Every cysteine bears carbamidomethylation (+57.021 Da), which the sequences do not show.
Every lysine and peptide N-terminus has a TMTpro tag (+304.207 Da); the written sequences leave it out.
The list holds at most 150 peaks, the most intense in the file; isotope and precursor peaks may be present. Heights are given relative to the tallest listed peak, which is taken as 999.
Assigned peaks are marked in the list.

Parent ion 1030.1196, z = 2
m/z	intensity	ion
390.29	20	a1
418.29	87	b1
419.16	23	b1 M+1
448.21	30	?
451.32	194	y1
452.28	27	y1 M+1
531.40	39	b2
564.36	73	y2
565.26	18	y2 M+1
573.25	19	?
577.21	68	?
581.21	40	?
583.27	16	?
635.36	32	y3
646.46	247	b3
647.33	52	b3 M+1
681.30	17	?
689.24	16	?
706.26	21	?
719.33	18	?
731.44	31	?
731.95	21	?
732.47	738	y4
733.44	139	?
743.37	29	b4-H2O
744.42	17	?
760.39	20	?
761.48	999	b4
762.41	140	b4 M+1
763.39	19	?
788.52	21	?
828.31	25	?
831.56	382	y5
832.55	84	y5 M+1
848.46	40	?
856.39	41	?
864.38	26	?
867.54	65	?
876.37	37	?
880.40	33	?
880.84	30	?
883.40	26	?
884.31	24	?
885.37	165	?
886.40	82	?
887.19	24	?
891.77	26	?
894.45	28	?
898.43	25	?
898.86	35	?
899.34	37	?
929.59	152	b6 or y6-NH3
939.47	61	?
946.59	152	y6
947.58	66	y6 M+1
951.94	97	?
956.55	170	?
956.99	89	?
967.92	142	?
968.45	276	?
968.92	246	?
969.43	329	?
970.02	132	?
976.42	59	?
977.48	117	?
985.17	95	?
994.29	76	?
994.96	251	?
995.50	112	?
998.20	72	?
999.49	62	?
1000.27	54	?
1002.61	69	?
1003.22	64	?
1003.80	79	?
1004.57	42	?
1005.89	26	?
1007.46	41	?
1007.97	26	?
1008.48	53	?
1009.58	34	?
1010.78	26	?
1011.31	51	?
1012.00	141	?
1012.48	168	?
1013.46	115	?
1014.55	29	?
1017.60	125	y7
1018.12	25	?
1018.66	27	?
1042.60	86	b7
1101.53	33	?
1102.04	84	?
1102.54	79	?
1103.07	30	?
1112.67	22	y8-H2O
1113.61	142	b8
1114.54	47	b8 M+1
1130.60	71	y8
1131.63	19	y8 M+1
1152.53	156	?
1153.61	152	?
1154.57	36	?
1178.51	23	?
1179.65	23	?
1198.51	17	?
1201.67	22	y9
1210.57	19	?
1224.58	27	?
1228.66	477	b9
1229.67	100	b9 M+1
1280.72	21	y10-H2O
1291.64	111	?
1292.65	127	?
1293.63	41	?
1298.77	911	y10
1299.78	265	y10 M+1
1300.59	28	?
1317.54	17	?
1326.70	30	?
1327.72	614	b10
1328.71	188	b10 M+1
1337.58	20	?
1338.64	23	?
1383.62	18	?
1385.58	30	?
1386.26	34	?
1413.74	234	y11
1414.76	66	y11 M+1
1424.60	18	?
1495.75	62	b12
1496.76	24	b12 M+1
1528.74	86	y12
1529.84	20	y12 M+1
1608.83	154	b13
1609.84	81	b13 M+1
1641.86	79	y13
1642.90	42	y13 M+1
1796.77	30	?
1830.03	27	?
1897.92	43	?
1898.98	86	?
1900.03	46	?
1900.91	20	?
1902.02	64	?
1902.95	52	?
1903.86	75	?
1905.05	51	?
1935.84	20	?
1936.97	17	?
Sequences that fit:
1. LLDDPALADVPAIK, probability 99%
Chemical formula: C82[13C]14H161N17[15N]4O27
Calculated mass: 2058.2222 Da
Precursor error: +1.2 ppm
Matched intensity: 54%
Bonds covered: 13 of 13
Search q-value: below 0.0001
Protein: ABC transporter (Iron.B12.siderophore.hemin), periplasmic substrate-binding component (KY5_3052c, A0A291Q8E2)
Residues: 281-294
Organism: Streptomyces formicae
Neutral mass: 2058.225 Da

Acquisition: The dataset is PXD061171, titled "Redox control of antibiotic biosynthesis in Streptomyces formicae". The biological source of the sample is Streptomyces formicae. Sample conditions: material: whole-cell biomass; medium: SFM agar; time: 5 days growth. Proteins were cut into peptides with trypsin. The mass spectrometer used was Orbitrap Eclipse, with CID as the fragmentation method. Fragment masses are of low resolution, good to about 0.5 m/z.